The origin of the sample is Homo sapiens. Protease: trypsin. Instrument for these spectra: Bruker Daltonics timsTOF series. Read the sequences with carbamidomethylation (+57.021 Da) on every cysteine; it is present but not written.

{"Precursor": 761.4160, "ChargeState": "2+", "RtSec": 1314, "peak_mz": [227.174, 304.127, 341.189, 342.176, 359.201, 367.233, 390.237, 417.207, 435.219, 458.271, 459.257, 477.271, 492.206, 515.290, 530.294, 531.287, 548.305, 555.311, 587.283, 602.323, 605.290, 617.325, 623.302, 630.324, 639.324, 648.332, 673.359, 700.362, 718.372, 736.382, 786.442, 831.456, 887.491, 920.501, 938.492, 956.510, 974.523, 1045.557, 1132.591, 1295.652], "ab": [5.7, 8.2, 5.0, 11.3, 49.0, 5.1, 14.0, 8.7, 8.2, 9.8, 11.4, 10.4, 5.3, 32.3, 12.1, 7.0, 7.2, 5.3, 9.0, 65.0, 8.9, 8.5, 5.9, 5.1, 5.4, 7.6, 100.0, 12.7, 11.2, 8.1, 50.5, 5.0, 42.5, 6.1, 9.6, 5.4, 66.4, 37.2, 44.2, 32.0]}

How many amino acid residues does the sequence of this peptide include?
Number of residues: 15.

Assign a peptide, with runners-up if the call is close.
LIYTASSLASGVPSR (confidence 99%)

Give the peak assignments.
359.201 is y3, 458.271 is y4, 515.290 is y5, 602.323 is y6, 673.359 is y7, 786.442 is y8, 1132.591 is y12, 1295.652 is y13, 648.332 is y13++, 227.174 is b2, 390.237 is b3, 736.382 is b7, 920.501 is b9, 341.189 is y3-H2O, 342.176 is y3-NH3, 639.324 is y13-H2O++, 718.372 is b7-H2O, 831.456 is b8-H2O

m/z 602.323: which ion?
m/z 602.323: y6, the last 6 residues (SGVPSR), charge 1+.